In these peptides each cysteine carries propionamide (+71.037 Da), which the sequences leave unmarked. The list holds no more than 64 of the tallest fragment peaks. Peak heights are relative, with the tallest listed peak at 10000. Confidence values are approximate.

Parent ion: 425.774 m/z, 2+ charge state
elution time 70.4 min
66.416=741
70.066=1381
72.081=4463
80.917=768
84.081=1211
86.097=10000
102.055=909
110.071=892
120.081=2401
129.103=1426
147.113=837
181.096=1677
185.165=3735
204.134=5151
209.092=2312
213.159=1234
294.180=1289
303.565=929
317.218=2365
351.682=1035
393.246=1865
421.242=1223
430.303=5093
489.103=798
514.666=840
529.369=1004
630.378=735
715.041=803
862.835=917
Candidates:
- (pyro)-QPLVIIGK, 99%
Modifications: cyclisation to pyroglutamate on the N-terminus
Calculated mass: 849.5324 Da
From protein: 2-hydroxyacyl-CoA lyase 1 (HACL1, F1MVP8)
Position in protein: 218-225
Measured neutral mass: 849.533 Da
Assignments: 70.066 (Imm-P) | 72.081 (Imm-V) | 84.081 (Imm-K-NH3) | 86.097 (Imm-L/I) | 129.103 (y1-H2O) | 147.113 (y1) | 181.096 (a2) | 185.165 (internal-LV-CO) | 204.134 (y2) | 209.092 (b2) | 213.159 (internal-LV) | 294.180 (a3) | 317.218 (y3) | 393.246 (a4) | 421.242 (b4) | 430.303 (y4) | 529.369 (y5) | 630.378 (b6-NH3)

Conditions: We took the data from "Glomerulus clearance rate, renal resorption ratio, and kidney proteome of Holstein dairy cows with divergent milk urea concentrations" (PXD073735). Sample: Bos taurus. Conditions of this sample: strain: German Holstein; material: kidney cortex and medulla; medium: total mixed ration, 15% crude protein. Proteins were proteolysed with trypsin. The experiment used Q Exactive HF as its mass spectrometer.